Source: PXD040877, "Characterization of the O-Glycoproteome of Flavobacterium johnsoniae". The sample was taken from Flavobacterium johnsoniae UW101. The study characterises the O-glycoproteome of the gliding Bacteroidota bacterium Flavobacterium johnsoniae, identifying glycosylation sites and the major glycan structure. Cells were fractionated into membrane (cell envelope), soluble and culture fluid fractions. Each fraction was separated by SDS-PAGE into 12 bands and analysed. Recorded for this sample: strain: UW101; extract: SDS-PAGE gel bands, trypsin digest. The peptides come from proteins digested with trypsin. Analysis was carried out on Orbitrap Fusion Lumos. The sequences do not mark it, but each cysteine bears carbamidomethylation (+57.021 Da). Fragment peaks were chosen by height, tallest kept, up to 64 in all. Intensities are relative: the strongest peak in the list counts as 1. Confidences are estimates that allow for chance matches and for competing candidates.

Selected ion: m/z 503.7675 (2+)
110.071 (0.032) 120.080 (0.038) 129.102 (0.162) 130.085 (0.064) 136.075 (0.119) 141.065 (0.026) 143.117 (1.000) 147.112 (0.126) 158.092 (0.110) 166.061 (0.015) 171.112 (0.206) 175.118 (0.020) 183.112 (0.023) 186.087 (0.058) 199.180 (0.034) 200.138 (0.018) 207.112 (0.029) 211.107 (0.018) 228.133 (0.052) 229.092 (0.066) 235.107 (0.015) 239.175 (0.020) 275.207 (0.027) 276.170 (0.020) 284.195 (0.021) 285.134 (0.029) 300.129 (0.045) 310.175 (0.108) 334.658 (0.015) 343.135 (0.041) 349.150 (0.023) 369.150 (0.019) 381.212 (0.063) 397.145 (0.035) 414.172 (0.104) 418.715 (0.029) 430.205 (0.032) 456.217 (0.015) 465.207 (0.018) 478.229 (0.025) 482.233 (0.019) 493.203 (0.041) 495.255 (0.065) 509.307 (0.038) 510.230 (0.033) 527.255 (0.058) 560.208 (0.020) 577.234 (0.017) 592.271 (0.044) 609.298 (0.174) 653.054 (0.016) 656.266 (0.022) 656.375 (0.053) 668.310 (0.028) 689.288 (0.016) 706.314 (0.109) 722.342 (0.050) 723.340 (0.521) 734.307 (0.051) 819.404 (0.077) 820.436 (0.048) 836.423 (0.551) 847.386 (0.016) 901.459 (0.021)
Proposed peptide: GILNNNAYK (99%)
Formula: C44H71N13O14
Matched intensity: 81%
Bond coverage: 7 of 8
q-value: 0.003
Protein: Porin (Fjoh_1779, A5FJ03)
Location: 296-304
Measured neutral mass: 1005.520 Da
Order not fixed by the main ion series: G1-I2
Interpreted peaks: 147.11 = y(1)+, 310.18 = y(2)+, 381.21 = y(3)+, 495.26 = y(4)+, 609.30 = y(5)+, 723.34 = y(6)+, 836.42 = y(7)+, 418.72 = y(7)++, 171.11 = b(2)+, 284.20 = b(3)+, 129.10 = y(1)-H2O+, 130.09 = y(1)-NH3+, 478.23 = y(4)-NH3+, 592.27 = y(5)-NH3+, 706.31 = y(6)-NH3+, 819.40 = y(7)-NH3+, 143.12 = a(2)+, 158.09 = internal NA-CO, 186.09 = internal NA, 200.14 = internal LN-CO, 207.11 = internal AY-CO, 228.13 = internal LN, 229.09 = internal NN, 235.11 = internal AY, 300.13 = internal NNA, 343.14 = internal NNN, 349.15 = internal NAY, 414.17 = internal NNNA, 456.22 = internal LNNN, 136.08 = Y immonium